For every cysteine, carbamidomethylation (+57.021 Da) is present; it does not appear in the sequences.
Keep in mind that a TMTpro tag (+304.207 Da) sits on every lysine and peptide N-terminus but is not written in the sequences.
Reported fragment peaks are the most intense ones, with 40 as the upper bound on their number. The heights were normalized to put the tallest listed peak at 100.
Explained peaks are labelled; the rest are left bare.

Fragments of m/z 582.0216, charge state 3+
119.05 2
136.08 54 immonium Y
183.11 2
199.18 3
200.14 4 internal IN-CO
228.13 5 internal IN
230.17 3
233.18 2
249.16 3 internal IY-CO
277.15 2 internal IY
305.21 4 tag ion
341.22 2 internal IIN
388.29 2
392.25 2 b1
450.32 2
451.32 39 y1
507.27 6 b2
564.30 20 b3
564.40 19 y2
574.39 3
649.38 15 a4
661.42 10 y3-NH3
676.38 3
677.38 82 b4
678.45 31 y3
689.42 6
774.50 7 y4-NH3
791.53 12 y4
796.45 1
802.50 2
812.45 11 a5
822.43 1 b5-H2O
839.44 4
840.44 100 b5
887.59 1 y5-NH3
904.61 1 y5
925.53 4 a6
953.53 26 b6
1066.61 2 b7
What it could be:
1. SDGIYIINLK [0.99]
PTMs: only the fixed ones | Molecular formula: C68[13C]14H136N14[15N]4O22 | Precursor mass error: +0.1 ppm | Matched intensity: 93% | Order taken from the database: none

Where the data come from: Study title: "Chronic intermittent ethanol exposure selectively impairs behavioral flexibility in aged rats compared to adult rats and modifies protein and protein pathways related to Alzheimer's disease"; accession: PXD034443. The sample originates from Rattus norvegicus. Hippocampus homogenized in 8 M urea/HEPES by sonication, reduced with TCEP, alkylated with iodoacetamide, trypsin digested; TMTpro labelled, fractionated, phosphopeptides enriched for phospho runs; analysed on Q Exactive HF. Sample conditions: material: hippocampus; time: aged (70 weeks old at start); tmt mix: ethanol gavage and water gavage rats; fraction: 12. Proteolytic enzyme: trypsin. MS/MS acquired on Q Exactive HF.